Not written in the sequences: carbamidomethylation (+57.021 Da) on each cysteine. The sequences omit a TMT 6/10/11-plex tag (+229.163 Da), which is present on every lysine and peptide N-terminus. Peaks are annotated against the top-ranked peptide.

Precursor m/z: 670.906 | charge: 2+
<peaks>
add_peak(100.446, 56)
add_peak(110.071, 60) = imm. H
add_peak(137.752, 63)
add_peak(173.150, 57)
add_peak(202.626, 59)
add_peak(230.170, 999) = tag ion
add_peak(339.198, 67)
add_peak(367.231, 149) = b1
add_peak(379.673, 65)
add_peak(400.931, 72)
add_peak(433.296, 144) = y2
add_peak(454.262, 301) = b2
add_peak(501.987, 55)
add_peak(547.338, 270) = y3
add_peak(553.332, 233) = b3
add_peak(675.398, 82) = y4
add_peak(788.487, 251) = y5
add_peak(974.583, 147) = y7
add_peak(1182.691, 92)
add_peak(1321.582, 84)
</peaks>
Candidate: HSVIQNGK
P(correct): 0.99
Modifications: only the fixed ones
Theoretical neutral mass: 1339.7978 Da
Bonds covered: 6 of 7
Taxon: Homo sapiens
Neutral mass: 1339.797 Da

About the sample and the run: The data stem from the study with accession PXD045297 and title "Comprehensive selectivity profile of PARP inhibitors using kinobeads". The sample was taken from Homo sapiens. Kinobeads competition pull-down with PARP inhibitors (olaparib, talazoparib, niraparib) in a lysate mix of human cell lines and placenta, in a 9-point dose-response with TMT quantification. The aim is to find kinase off-targets of each inhibitor. Proteins were subjected to digestion with trypsin.